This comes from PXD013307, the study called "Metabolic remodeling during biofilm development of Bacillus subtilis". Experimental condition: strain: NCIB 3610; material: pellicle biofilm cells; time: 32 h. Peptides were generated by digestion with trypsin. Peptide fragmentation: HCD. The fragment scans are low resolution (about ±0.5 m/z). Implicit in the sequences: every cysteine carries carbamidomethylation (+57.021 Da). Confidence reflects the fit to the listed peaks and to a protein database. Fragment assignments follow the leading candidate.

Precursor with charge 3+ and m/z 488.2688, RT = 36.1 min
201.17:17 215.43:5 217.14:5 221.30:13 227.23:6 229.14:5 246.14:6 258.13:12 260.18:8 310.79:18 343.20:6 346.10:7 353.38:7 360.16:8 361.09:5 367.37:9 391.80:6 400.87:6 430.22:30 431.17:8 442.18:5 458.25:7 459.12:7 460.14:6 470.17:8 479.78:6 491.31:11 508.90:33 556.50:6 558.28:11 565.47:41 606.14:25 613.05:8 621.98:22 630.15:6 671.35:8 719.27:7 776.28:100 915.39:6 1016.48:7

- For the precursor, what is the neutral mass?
  The m/z less the proton mass (1.00728), all multiplied by 3, is 1461.785 Da.

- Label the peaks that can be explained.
  m/z 430.22: y4
m/z 558.28: y5
m/z 671.35: y6
m/z 400.87: y7^2
m/z 915.39: y8
m/z 458.25: y8^2
m/z 1016.48: y9
m/z 508.90: y9^2
m/z 565.47: y10^2
m/z 621.98: y11^2
m/z 391.80: y7-H2O^2
m/z 431.17: y4 iso1

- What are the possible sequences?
  GYILTDELKPASR
Reliability: firm

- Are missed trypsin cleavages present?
  No, none.

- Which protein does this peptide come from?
  Uncharacterized protein YwrF (ywrF, O05220), residues 174 to 186.

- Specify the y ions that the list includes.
  y4, y5, y6, y7, y8, y9, y10 and y11.